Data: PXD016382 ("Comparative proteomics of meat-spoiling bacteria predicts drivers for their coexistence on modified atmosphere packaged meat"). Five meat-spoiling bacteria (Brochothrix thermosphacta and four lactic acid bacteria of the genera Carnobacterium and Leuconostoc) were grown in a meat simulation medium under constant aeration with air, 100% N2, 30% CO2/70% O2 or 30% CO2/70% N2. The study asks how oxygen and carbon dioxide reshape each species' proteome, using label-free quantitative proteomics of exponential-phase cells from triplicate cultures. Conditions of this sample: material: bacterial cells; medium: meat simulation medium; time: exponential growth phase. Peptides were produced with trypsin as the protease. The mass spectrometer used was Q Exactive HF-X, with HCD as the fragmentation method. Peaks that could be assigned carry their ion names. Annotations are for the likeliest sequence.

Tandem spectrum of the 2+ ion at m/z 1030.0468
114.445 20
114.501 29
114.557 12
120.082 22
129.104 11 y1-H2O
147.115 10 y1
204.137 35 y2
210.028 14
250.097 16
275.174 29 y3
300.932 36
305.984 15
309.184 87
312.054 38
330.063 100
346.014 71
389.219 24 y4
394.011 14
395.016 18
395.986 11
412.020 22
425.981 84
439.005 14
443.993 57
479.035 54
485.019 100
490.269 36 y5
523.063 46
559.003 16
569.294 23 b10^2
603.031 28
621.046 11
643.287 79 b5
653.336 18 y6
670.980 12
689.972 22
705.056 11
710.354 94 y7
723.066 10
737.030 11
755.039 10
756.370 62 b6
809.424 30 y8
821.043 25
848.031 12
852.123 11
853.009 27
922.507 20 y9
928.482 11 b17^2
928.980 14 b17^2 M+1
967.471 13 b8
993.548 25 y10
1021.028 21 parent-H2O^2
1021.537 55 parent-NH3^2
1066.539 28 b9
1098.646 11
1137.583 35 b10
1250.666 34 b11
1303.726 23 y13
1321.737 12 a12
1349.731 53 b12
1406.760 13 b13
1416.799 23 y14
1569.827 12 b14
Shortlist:
1. RQENDLPNVALVGYTNAGK | 0.99
Modifications: none | Formula: C88H143N27O30 | Monoisotopic mass: 2058.0494 Da | Precursor mass error: +14.4 ppm | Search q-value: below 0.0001 | Observed mass: 2058.079 Da | Order taken from the database: R1-D5, P7-N8